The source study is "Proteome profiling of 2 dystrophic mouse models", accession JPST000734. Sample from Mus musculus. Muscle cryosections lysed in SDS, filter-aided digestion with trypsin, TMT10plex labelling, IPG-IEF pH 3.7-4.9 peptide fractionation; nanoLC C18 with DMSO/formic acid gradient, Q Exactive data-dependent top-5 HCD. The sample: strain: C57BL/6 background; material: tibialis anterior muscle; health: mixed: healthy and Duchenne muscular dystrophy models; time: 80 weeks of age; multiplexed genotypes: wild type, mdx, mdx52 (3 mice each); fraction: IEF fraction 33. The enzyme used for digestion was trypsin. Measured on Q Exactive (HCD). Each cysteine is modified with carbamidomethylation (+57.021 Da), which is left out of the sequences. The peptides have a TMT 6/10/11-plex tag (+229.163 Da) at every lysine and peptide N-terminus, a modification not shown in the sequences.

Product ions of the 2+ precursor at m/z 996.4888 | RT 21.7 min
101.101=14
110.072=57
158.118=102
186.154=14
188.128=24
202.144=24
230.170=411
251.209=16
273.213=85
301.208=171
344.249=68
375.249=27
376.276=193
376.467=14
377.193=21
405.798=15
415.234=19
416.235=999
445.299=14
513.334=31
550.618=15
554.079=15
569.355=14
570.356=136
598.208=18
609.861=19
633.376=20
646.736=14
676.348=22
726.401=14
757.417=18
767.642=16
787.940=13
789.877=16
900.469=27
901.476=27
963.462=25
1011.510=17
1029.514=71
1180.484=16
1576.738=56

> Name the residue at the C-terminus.
K = lysine.

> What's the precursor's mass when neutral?
That works out to 1990.963 Da: (m/z − 1.00728) × 2.

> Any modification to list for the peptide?
Modifications to report: none.

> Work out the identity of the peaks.
mz,ion
376.276,y1 +K
513.334,y2 +H
570.356,y3 +G
900.469,y7
1029.514,y8 +E
1576.738,y13
301.208,b1 +A
416.235,b2 +D
676.348,b4 +PY
963.462,b7 +TAD
1011.510,y8-H2O
273.213,a1
110.072,immonium H
230.170,cleaved tag
901.476,y7 13C

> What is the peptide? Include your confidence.
ADPYTADEGSGEGHK (firm)

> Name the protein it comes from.
Ubiquitin carboxyl-terminal hydrolase 47 (Usp47, Q8BY87), residues 1037 to 1051.

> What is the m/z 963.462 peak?
The annotation at m/z 963.462 is b7, which stands for the first 7 residues (ADPYTAD), charge 1+.

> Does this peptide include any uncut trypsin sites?
There are none.